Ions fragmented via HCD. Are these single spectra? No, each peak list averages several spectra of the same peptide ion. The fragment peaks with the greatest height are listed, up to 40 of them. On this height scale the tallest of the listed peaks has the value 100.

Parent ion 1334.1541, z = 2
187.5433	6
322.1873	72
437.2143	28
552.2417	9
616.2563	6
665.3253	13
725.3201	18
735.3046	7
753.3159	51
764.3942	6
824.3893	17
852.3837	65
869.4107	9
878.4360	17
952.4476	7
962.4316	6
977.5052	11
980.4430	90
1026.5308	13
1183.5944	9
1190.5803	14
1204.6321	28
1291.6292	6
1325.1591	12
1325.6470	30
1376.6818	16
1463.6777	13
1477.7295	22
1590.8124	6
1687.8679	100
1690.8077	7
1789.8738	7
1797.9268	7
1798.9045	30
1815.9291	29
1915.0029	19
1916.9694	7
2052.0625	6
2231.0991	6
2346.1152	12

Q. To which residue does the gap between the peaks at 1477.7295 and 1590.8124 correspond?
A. The gap is 113.0829, which matches leucine or isoleucine (L/I), residue mass 113.0841.

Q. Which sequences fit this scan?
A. TAEGGAEHVQPITGDNIVNVLDDFR
Confidence in the match: very high, 99%
Also possible: none

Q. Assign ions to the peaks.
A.
  322.1873 y2
  437.2143 y3
  552.2417 y4
  616.2563 b7
  665.3253 y5
  725.3201 a8
  735.3046 b8-H2O
  753.3159 b8
  764.3942 y6
  824.3893 a9
  852.3837 b9
  878.4360 y7
  952.4476 a10
  962.4316 b10-H2O
  977.5052 y8
  980.4430 b10
  1026.5308 y18++
  1183.5944 y22++
  1190.5803 b12
  1204.6321 y10
  1291.6292 b13
  1325.1591 p-H2O++
  1325.6470 p-NH3++
  1376.6818 y12
  1463.6777 b15
  1477.7295 y13
  1590.8124 y14
  1687.8679 y15
  1690.8077 b17
  1789.8738 b18
  1797.9268 y16-H2O
  1798.9045 y16-NH3
  1815.9291 y16
  1915.0029 y17
  2052.0625 y18
  2231.0991 b22
  2346.1152 b23

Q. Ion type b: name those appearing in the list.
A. b7, b8, b9, b10, b12, b13, b15, b17, b18, b22 and b23.

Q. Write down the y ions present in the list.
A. y2, y3, y4, y5, y6, y7, y8, y10, y12, y13, y14, y15, y16, y17, y18 and y22.